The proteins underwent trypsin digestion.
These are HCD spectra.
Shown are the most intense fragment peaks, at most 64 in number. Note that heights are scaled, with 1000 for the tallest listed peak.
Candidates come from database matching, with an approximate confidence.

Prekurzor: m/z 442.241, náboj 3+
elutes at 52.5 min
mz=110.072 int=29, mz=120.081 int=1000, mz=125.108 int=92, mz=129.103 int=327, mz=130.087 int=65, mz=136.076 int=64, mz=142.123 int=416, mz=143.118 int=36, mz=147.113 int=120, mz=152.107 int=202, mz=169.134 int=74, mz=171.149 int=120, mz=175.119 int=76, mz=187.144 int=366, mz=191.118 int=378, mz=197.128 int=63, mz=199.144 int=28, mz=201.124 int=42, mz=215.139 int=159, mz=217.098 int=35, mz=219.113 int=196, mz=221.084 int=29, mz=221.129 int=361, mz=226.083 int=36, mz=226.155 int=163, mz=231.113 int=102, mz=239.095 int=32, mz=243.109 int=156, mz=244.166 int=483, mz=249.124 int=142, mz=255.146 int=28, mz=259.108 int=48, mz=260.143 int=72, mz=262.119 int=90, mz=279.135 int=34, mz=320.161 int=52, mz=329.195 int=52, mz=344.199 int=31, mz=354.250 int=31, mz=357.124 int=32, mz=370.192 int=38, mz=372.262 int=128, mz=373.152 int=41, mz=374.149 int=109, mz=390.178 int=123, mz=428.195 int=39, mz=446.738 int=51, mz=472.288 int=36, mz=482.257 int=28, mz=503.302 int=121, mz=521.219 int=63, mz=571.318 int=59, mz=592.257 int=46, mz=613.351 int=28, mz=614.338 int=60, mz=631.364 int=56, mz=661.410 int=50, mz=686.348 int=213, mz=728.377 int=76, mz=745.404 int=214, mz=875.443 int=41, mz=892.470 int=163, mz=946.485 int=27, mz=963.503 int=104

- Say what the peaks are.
  120.081 = Imm-F | 244.166 = y2 | 191.118 = internal FA-CO | 187.144 = a2 | 221.129 = internal TF-CO | 129.103 = y1-H2O | 745.404 = y6 | 219.113 = internal FA | 226.155 = y2-H2O | 892.470 = y7 | 215.139 = b2 | 243.109 = internal NQ | 249.124 = internal TF | 372.262 = y3 | 390.178 = internal FNQ | 503.302 = y4 | 147.113 = y1 | 374.149 = internal NQM | 963.503 = y8 | 231.113 = internal TF-H2O | 262.119 = internal FN | 728.377 = y6-NH3 | 260.143 = internal MK | 130.087 = y1-NH3 | 197.128 = b2-H2O | 521.219 = internal FNQM | 614.338 = y5-NH3 | 631.364 = y5 | 320.161 = internal TFA | 446.738 = y7++ | 875.443 = y7-NH3 | 344.199 = b3-H2O | 354.250 = y3-H2O | 482.257 = y8++ | 946.485 = y8-NH3

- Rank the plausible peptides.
  LTFAFNQMKPK
Probability correct: 0.99

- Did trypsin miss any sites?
  No missed sites.

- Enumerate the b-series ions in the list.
  b2.

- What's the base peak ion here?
  Peak at m/z 120.081, assigned Imm-F: the immonium ion of phenylalanine.